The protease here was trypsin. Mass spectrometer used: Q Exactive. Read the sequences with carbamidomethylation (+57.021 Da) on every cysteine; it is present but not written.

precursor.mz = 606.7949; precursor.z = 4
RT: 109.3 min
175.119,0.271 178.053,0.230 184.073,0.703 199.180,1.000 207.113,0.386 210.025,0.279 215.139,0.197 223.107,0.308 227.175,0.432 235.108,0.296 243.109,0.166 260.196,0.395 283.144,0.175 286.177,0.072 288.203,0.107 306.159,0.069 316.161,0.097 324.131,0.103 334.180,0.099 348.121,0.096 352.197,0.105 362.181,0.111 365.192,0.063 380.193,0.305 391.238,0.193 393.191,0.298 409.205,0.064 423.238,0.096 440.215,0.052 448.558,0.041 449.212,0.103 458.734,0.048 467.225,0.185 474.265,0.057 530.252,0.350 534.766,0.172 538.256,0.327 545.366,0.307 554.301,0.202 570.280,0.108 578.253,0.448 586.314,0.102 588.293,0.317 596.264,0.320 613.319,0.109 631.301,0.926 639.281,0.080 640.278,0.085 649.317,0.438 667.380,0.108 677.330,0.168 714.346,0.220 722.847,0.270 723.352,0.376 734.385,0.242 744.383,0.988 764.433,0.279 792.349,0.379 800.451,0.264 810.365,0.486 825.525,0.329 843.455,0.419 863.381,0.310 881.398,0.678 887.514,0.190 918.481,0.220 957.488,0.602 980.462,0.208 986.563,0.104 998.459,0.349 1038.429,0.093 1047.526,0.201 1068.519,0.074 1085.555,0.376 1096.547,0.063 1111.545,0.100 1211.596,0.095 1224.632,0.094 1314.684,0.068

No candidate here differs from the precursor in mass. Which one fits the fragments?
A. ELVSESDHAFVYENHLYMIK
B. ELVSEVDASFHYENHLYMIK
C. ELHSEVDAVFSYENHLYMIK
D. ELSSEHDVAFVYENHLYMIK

Answer: C, ELHSEVDAVFSYENHLYMIK. The matched b and y ions number 7 for A, 7 for B, 14 for C and 6 for D.

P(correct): 99%
Peak identities: y2 at 260.196, y3 at 391.238, y4 at 554.301, y5 at 667.380, y7 at 918.481, y8 at 1047.526, y10^2+ at 649.317, y11^2+ at 722.847, b3 at 380.193, b4 at 467.225, b5 at 596.264, b7 at 810.365, b8 at 881.398, b9 at 980.462, y11-NH3^2+ at 714.346, b3-H2O at 362.181, b4-H2O at 449.212, b5-H2O at 578.253, b6-H2O at 677.330, b7-H2O at 792.349, b8-H2O at 863.381, a2 at 215.139, a3 at 352.197, int. NHL at 365.192, y11^2+ 13C at 723.352